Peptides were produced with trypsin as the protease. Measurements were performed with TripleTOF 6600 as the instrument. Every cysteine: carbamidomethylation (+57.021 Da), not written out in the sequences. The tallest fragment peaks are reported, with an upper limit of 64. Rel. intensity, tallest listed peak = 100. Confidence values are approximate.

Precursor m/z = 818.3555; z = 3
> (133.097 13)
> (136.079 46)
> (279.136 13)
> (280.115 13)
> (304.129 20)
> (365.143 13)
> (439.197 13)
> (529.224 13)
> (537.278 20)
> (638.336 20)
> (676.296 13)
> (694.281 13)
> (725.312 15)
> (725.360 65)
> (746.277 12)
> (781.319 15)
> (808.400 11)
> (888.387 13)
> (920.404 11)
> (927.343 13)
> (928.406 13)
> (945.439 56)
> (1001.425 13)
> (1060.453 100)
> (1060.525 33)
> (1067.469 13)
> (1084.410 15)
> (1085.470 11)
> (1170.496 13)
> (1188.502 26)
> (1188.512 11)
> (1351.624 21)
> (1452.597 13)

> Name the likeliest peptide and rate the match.
YNSTDLSYGTYQDGYSTAQYR 99%

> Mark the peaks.
1060.453 (y9), 725.360 (y6), 945.439 (y8), 136.079 (a1), 1351.624 (y11), 537.278 (y4), 638.336 (y5), 781.319 (b7), 1084.410 (b10-H2O), 365.143 (b3), 676.296 (y11²⁺), 694.281 (b6), 888.387 (y7), 927.343 (b8-NH3), 928.406 (y8-NH3), 1001.425 (b9), 1170.496 (y10-H2O), 1452.597 (y12), 1085.470 (b10-NH3), 1188.512 (y10)

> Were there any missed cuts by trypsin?
Count: 0.

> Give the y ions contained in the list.
y4, y5, y6, y7, y8, y9, y10, y11 and y12.

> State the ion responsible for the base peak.
The peak at m/z 1060.453 is assigned to y9, which represents the last 9 residues (DGYSTAQYR), charge 1+.

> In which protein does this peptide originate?
Trematode PH-like domain-containing protein (T265_08367, A0A074Z9A9), residues 301 to 321.